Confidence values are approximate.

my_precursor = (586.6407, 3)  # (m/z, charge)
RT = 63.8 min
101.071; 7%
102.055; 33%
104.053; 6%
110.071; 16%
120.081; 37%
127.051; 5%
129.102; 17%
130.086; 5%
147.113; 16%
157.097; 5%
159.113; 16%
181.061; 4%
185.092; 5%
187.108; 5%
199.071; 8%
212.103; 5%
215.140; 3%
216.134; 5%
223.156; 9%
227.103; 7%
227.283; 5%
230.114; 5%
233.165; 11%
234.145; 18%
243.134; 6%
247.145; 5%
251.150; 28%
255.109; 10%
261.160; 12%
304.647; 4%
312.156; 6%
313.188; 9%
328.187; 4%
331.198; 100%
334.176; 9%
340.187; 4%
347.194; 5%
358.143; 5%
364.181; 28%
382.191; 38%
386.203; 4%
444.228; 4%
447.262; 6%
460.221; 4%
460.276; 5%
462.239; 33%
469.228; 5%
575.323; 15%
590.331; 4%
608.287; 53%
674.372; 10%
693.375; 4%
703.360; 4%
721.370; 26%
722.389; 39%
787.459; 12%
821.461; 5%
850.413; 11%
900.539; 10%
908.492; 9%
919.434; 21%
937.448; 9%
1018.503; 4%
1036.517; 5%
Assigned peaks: 147.11 y1 +K, 234.15 y2 +S, 331.20 y3 +P, 462.24 y4 +M, 575.32 y5 +L, 722.39 y6 +F, 821.46 y7 +V, 908.49 y8 +S, 251.15 b2 +HL, 382.19 b3 +M, 608.29 b5 +PE, 304.65 b5++, 721.37 b6 +L, 850.41 b7 +E, 937.45 b8 +S, 469.23 b8++, 1036.52 b9 +V, 129.10 y1-H2O, 130.09 y1-NH3, 216.13 y2-H2O, 313.19 y3-H2O, 157.10 y3-H2O++, 444.23 y4-H2O, 364.18 b3-H2O, 703.36 b6-H2O, 919.43 b8-H2O, 460.22 b8-H2O++, 1018.50 b9-H2O, 223.16 a2, 693.38 a6, 159.11 int. SV-CO, 185.09 int. PS, 187.11 int. SV, 215.14 int. EL-CO, 227.10 int. PE, 233.17 int. FL-CO, 243.13 int. EL, 247.15 int. VF, 261.16 int. FL, 334.18 int. SVF, 340.19 int. PEL, 358.14 int. MPE, 447.26 int. SVFL, 102.06 immonium E, 104.05 immonium M, 110.07 immonium H, 120.08 immonium F
Best match: HLMPELESVFLMPSK 0.99
Modifications: none; Precursor mass error: +6.3 ppm; Measured neutral mass: 1756.900 Da; Order taken from the database: H1-L2, P4-E5

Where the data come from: Proteins were cut into peptides with trypsin. The fragments were produced by HCD.